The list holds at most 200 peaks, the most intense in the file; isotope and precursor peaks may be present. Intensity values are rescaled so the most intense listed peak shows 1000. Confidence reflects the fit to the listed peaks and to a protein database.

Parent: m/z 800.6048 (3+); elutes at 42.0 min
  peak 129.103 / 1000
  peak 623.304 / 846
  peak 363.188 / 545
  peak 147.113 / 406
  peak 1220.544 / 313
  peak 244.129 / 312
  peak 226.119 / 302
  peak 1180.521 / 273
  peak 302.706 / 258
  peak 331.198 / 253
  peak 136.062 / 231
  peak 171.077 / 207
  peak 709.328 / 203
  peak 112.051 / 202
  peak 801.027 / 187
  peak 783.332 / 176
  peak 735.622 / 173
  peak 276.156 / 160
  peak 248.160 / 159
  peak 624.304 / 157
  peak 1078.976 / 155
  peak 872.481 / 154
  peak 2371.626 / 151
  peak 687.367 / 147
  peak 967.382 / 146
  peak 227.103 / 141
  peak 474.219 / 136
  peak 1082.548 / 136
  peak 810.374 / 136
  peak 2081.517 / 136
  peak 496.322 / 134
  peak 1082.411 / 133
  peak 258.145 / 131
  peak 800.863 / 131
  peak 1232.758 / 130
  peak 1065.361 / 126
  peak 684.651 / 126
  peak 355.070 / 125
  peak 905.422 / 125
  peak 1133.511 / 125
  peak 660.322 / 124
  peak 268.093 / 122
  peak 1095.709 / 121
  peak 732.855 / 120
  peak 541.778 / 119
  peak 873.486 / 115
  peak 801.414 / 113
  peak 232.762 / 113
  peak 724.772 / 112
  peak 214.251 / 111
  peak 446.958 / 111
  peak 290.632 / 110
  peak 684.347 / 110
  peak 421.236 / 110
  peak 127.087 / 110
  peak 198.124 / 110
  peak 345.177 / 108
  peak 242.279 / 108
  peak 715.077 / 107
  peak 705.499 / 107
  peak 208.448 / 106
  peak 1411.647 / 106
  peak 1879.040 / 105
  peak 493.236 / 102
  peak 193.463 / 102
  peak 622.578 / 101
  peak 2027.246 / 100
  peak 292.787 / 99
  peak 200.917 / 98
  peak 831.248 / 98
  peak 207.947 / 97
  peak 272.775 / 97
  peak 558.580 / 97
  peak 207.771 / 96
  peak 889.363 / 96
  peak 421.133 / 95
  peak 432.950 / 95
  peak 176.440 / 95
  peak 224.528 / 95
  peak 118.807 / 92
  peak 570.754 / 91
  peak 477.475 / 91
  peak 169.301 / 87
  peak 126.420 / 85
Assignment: KKGS(ph)LDS(ph)DNDDS(ph)DC(cam)PYSEK
Conf.: strong
Calculated monoisotopic mass: 2398.7951 Da
Precursor mass error: -1.0 ppm
Intensity explained: 31%
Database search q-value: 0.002
Organism: Homo sapiens
Measured neutral mass: 2398.793 Da
Matched peaks: b(2)++ (129.103), y(1) (147.113), y(2)-H2O (258.145), y(2) (276.156), y(3)-H2O (345.177), y(3) (363.188), b(5)-H3PO4 (496.322), y(5) (623.304), y(5) isotope (624.304), b(6) (709.328), y(6) (783.332), y(8)-H3PO4 (967.382), y(8) (1065.361), y(9)-H3PO4 (1082.411)

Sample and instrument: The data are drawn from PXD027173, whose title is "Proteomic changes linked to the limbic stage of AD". The sample was taken from Homo sapiens. The sample was digested using trypsin. Spectra were acquired by HCD fragmentation; the instrument was Q Exactive HF.